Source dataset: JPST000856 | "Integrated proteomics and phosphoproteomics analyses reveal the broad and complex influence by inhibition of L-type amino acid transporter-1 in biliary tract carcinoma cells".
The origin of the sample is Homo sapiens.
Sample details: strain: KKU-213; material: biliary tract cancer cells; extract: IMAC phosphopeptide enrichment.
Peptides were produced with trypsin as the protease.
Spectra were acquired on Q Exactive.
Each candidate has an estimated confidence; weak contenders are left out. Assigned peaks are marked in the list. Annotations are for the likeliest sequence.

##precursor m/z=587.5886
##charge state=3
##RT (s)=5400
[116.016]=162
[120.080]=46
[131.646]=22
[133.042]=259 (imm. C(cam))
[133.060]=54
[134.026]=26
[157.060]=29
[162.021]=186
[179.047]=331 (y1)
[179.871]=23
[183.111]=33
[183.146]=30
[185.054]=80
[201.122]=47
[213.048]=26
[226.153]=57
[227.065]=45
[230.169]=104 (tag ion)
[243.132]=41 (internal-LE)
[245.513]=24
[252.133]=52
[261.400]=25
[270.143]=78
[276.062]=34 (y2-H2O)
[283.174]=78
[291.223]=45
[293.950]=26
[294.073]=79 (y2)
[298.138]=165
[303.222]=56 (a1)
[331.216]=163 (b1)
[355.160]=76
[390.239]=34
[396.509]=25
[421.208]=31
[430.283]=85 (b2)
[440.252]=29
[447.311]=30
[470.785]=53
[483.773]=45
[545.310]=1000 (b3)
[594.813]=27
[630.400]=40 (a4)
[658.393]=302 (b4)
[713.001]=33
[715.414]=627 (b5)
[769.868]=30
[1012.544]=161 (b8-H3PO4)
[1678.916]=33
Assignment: [TMT6plex]-TVDLGIS[Phospho]DLEDDC[Carbamidomethyl]
Match probability: 99%
Theoretical neutral mass: 1759.7426 Da
Error: +0.8 ppm
Explained intensity: 64%
Protein match: ATP-dependent RNA helicase DDX55 (DDX55, Q8NHQ9)
Protein positions: 588-600
Protein's organism: Homo sapiens
Neutral mass: 1759.744 Da
Order not fixed by the main ion series: I6-D11